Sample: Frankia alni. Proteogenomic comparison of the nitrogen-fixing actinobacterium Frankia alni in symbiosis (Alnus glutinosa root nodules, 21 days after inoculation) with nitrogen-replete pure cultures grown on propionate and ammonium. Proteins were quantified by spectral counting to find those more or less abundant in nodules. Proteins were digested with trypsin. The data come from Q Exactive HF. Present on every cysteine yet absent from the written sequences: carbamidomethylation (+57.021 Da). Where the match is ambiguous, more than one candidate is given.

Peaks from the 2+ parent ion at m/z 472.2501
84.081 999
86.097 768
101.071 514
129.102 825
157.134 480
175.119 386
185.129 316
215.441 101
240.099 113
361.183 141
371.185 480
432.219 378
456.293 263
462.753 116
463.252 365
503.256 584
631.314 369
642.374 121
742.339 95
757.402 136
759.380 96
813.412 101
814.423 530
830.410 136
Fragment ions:
175.12  y1 +R
361.18  y3 +AD
432.22  y4 +A
503.26  y5 +A
631.31  y6 +Q
759.38  y7 +Q
830.41  y8 +A
185.13  b2 +LA
371.19  y7-H2O++
157.13  a2
86.10  immonium L/I
101.07  immonium Q
Best hit: LAQQAAADR (0.99)
PTMs: none | Formula: C38H66N14O14 | Monoisotopic mass: 942.4883 Da | Precursor error: -2.8 ppm | Explained intensity: 55% | Bond coverage: 7 of 8 | Source protein: ATP synthase subunit delta (atpH, Q0RDB1) | Protein positions: 176-184